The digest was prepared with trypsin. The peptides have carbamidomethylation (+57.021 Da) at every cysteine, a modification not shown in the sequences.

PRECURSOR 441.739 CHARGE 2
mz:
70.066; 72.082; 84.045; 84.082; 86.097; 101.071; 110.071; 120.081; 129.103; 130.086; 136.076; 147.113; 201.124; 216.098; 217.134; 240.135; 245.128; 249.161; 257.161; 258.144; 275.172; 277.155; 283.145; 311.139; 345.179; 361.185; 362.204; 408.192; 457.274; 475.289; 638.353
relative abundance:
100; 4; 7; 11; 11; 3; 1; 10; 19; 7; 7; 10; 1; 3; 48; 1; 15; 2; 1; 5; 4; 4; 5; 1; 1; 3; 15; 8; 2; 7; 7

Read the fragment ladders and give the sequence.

The precursor's neutral mass is 881.463 Da, given m/z 441.739 and charge 2+.

Stepping through the y ions from the C-terminus, beginning from water plus a proton (19.018):
y1 147.113: +128.095 = K
y2 275.172: +128.059 = Q
y3 362.204: +87.032 = S
y4 475.289: +113.085 = L/I
y5 638.353: +163.064 = Y
MH+ - last y ion: 244.12 = possibly F + P, or L/I + M (order not shown)

b-ion ladder, read starting at the N-terminus, from a single proton (1.007):
b2 245.128: +244.121 = possibly F + P, or L/I + M (order not shown)
b3 408.192: +163.064 = Y

The steps fix [gap 244.121]YLSQK, where a mass stands for residues that they leave open. Each L may be isoleucine.

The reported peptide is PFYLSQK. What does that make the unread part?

244.121 = PF (calculated 244.121)
Whole peptide: calculated 881.465 Da, measured 881.463.

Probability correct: 0.99
Annotation:
- P immonium, 70.066
- a2, 217.134
- y1-H2O, 129.103
- y3, 362.204
- b2, 245.128
- L/I immonium, 86.097
- K-NH3 immonium, 84.082
- y1, 147.113
- F immonium, 120.081
- b3, 408.192
- Y immonium, 136.076
- y4, 475.289
- y1-NH3, 130.086
- y5, 638.353
- Q-NH3 immonium, 84.045
- y2-NH3, 258.144
- internal FY-CO, 283.145
- y2, 275.172
- internal YL, 277.155
- Q immonium, 101.071
- internal SQ, 216.098
- internal YL-CO, 249.161
- y4-H2O, 457.274
- y2-H2O, 257.161
- internal FY, 311.139
- internal LS, 201.124
- y3-NH3, 345.179